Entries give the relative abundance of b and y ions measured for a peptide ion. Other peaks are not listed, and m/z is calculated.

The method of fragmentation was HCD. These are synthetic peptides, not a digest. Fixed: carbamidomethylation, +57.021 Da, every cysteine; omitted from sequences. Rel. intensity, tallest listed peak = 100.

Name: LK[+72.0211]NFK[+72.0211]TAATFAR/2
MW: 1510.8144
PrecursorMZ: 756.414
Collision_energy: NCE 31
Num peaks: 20
175.12 59 y1
246.16 4 y2
314.21 70 b2
393.22 12 y3
428.25 32 b3
494.27 37 y4
542.79 1 y9^2
565.31 13 y5
575.32 16 b4
599.81 1 y10^2
636.35 18 y6
699.87 4 y11^2
737.39 50 y7
775.43 1 b5
876.48 1 b6
937.51 37 y8
947.52 1 b7
1084.58 31 y9
1198.62 100 y10
1398.74 1 y11

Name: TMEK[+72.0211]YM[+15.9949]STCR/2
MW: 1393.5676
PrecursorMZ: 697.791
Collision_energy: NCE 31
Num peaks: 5
175.12 100 y1
233.10 79 b2
523.23 34 y4
562.25 38 b4
872.35 28 b6

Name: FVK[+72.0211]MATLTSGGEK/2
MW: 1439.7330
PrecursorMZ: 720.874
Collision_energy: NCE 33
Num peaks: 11
147.11 21 y1
247.14 20 b2
390.20 20 y4
447.26 60 b3
477.23 27 y5
578.28 43 y6
691.36 17 y7
792.41 40 y8
863.45 100 y9
994.49 76 y10
1194.60 54 y11